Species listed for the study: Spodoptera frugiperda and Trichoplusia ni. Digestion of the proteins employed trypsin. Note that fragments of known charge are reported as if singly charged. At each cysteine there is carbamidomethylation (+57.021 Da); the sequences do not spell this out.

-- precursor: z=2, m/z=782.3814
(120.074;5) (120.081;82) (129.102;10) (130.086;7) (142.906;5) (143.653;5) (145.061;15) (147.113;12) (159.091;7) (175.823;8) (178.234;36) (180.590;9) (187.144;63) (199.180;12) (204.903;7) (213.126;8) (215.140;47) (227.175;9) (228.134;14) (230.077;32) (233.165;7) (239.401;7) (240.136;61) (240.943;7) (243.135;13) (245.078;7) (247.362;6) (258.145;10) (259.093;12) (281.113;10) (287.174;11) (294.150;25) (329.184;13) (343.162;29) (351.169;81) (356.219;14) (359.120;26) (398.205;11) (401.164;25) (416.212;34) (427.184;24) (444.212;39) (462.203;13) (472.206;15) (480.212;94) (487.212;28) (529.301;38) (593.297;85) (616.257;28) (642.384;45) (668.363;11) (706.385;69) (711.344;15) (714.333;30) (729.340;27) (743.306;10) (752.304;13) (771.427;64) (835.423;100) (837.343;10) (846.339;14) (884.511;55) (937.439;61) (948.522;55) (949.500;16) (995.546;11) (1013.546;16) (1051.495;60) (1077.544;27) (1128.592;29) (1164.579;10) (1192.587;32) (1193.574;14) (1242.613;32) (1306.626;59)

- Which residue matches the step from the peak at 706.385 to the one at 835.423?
  The difference is 129.038, which corresponds to glutamate (E), residue mass 129.043.

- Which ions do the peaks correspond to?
  147.113 [y1]; 294.150 [y2]; 351.169 [y3]; 480.212 [y4]; 593.297 [y5]; 706.385 [y6]; 835.423 [y7]; 1077.544 [y9]; 1192.587 [y10]; 1306.626 [y11]; 145.061 [b1]; 258.145 [b2]; 487.212 [b4]; 616.257 [b5]; 729.340 [b6]; 129.102 [y1-H2O]; 130.086 [y1-NH3]; 287.174 [y3-CH4SO]; 416.212 [y4-CH4SO]; 462.203 [y4-H2O]; 529.301 [y5-CH4SO]; 642.384 [y6-CH4SO]; 771.427 [y7-CH4SO]; 884.511 [y8-CH4SO]; 1013.546 [y9-CH4SO]; 1242.613 [y11-CH4SO]; 240.136 [b2-H2O]; 199.180 [II-CO internal]; 215.140 [EL-CO internal]; 227.175 [II internal]; 228.134 [LN internal]; 230.077 [ND internal]; 243.135 [EL internal]; 245.078 [DE internal]; 343.162 [LND internal]; 356.219 [LEI internal]; 359.120 [NDE internal]; 472.206 [LNDE internal]

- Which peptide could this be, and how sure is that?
  [Carbamyl]-TLNDELEIIEGM[Oxidation]K (0.85)

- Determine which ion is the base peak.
  The peak at m/z 835.423 is y7: the last 7 residues (EIIEGMK), charge 1+.

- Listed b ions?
  b1, b2, b4, b5 and b6.

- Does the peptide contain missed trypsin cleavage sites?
  Missed cleavages: none.

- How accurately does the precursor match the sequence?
  Calculated m/z: 782.3822; error: -1.0 ppm.